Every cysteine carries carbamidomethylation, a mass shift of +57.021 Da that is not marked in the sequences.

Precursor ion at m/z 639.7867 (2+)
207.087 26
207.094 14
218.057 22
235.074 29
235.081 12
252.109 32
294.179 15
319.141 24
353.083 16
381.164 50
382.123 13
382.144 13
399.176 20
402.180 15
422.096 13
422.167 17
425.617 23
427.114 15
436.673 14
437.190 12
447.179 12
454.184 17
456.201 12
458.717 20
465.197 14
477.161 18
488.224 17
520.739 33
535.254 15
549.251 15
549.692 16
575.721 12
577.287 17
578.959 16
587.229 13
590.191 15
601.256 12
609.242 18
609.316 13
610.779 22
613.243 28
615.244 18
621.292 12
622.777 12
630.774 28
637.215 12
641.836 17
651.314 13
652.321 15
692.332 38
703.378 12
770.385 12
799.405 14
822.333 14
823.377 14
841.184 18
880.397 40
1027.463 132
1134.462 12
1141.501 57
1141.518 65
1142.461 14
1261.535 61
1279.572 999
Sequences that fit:
  HNFGMARPEGY, probability 0.99
Modified residues: none
Formula: C56H79N17O16S
Calculated mass: 1277.5611 Da
Explained intensity: 22%
Backbone bonds with an ion: 9 of 10
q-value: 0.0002
Protein match: Acetyl-coenzyme A carboxylase carboxyl transferase subunit alpha (accA, B8H2N7)
Residues: 128-138
Organism: Caulobacter vibrioides
Measured neutral mass: 1277.559 Da
Annotated peaks:
m/z 235.081: b2-NH3
m/z 252.109: b2
m/z 319.141: int NFG
m/z 381.164: b3-H2O
m/z 399.176: b3
m/z 456.201: b4
m/z 465.197: y4
m/z 520.739: b9 2+
m/z 549.251: b10 2+
m/z 621.292: y5
m/z 630.774: prec-H2O 2+
m/z 692.332: y6
m/z 823.377: y7
m/z 880.397: y8
m/z 1027.463: y9
m/z 1141.501: y10

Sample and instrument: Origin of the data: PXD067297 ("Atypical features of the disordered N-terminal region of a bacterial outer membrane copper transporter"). This sample is of Caulobacter vibrioides NA1000 origin. Sample conditions: strain: NA1000; medium: PYE. enzyme=trypsin. MS/MS acquired on timsTOF Pro.